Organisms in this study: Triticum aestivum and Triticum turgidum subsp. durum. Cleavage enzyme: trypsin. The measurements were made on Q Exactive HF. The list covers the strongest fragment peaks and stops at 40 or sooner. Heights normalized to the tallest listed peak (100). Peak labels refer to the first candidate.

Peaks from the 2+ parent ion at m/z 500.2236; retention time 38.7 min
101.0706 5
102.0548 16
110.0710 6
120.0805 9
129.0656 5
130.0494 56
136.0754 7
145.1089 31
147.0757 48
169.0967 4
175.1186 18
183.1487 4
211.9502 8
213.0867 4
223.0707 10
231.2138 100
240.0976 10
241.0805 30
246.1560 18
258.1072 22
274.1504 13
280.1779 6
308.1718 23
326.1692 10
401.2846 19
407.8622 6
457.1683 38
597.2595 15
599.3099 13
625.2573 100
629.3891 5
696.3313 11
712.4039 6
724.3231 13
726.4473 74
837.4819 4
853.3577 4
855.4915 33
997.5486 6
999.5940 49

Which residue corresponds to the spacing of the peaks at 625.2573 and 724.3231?
The residue mass of valine (V) is 99.0684, which matches the gap of 99.0658.

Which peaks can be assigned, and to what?
101.07 [Q immonium]; 102.05 [E immonium]; 129.07 [y1-H2O]; 130.05 [y1-NH3]; 136.08 [Y immonium]; 145.11 [intact tag]; 147.08 [y1]; 258.11 [y2-H2O]; 280.18 [a1]; 308.17 [b1]; 457.17 [b2]; 597.26 [a4]; 625.26 [b4]; 696.33 [a5]; 724.32 [b5]

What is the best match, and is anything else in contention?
{"[iTRAQ4plex]-YC[Methylthio]PAVEQ": "confident"}

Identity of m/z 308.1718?
m/z: 308.1718 | Ion: b1 | Description: the first residue (Y), charge 1+

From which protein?
Alpha-amylase/trypsin inhibitor CM3 (P17314, Triticum aestivum), residues 158 to 164 (not unique: other genes encoding it, 16).

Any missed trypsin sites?
Missed cleavages: none.

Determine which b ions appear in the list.
b1, b2, b4 and b5.